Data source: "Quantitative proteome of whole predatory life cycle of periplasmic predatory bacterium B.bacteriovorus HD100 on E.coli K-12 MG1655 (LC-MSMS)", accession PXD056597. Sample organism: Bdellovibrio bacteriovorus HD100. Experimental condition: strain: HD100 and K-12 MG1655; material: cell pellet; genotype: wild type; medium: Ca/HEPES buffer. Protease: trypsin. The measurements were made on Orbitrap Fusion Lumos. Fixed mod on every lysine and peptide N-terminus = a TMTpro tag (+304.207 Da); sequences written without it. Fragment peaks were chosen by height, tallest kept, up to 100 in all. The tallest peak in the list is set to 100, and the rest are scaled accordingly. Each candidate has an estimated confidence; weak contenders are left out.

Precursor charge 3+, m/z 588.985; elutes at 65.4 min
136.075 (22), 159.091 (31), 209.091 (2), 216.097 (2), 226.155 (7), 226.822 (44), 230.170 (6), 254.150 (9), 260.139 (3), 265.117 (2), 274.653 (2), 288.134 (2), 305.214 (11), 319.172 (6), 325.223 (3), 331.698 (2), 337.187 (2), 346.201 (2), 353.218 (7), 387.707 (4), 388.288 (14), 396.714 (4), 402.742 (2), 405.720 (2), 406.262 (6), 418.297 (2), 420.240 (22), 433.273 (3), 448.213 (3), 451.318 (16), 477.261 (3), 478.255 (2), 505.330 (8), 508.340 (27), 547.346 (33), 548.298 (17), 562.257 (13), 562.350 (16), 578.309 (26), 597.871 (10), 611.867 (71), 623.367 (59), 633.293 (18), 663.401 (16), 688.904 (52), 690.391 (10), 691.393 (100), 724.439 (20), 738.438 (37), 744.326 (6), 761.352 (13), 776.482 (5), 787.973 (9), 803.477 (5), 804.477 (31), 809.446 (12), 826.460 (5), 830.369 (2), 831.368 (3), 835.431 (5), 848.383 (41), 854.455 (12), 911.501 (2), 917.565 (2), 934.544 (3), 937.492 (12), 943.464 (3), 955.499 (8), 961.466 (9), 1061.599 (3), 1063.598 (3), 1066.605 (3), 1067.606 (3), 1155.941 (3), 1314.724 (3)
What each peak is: 319.172 y3, 448.213 y4, 562.257 y5, 633.293 y6, 761.352 y7, 848.383 y8, 961.466 y9, 406.262 b1, 505.330 b2, 562.350 b3, 691.393 b4, 804.477 b5, 917.565 b6, 216.097 y4-NH3²⁺, 744.326 y7-NH3, 830.369 y8-H2O, 943.464 y9-H2O, 663.401 a4, 776.482 a5, 305.214 intact tag
Sequence: TVGELLSQANEGSR 99%
Modifications: only the fixed ones; Molecular formula: C67[13C]7H126N20[15N]2O27; Calculated monoisotopic mass: 1763.9338 Da; Bond coverage: 11 of 13; Species: Bdellovibrio bacteriovorus; Residues whose order the peaks leave open: G12-R14